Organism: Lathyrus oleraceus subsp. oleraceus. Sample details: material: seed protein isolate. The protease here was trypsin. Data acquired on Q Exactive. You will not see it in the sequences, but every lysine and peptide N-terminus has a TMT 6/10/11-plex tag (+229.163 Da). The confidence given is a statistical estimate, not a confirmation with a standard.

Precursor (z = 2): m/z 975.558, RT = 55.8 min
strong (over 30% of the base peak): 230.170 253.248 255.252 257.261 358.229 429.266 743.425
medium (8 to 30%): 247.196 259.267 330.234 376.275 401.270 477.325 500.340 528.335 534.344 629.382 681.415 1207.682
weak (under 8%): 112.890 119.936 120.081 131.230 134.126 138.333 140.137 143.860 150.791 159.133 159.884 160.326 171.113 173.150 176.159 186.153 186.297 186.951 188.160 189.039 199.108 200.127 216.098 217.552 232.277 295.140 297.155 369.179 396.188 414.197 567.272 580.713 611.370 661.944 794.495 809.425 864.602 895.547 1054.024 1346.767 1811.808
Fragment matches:
imm(F): 120.081
internal AV: 171.113
internal PT: 199.108
internal TN: 216.098
intact tag: 230.170
a1: 330.234
b1: 358.229
y1: 376.275
a2: 401.270
internal TNPT: 414.197
b2: 429.266
y2: 477.325
a3: 500.340
b3: 528.335
y3: 534.344
b4-H2O: 611.370
b4: 629.382
y4: 681.415
b5: 743.425
y5: 794.495
y6: 895.547
y9: 1207.682
Top candidate: QAVTNPTNTLFGTK [confident]
Modified residues: only the fixed ones; Formula: C81[13C]8H146N20[15N]2O26; Calculated mass: 1949.0988 Da; Share of listed intensity explained: 54%; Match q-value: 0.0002; Precursor neutral mass: 1949.101 Da; Stretches of unproven order: P6-N8